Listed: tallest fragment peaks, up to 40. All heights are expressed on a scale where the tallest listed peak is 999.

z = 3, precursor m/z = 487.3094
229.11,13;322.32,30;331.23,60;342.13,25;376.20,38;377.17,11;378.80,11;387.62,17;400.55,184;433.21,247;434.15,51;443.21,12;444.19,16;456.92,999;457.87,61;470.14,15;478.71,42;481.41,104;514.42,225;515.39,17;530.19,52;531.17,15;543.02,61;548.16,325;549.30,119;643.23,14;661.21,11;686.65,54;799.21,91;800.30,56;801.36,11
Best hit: (tmt)-TLLEILDGK(tmt) [0.99]
Elemental formula: C61[13C]8H120N12[15N]2O19 | Calculated monoisotopic mass: 1458.9063 Da | Share of listed intensity explained: 87% | Backbone bonds with an ion: 4 of 8 | Protein: Homer protein homolog 1 (Homer1, Q9Z2Y3) | Position in protein: 340-348 | Measured neutral mass: 1458.906 Da | Residues whose order the peaks leave open: T1-I5
Assigned peaks: {"y4-H2O²⁺": 322.32, "y1": 376.20, "y1 iso1": 377.17, "b5²⁺": 400.55, "y2": 433.21, "y2 iso1": 434.15, "b6²⁺": 456.92, "prec-H2O³⁺": 481.41, "b7²⁺": 514.42, "y3-H2O": 530.19, "y3-H2O iso1": 531.17, "b8²⁺": 543.02, "y3": 548.16, "y3 iso1": 549.30, "b5": 799.21, "b5 iso1": 800.30}

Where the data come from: Species sampled: Mus musculus. Proteolysis: trypsin. Tandem mass spectra were obtained by CID. Fragment tolerance: 0.5 m/z.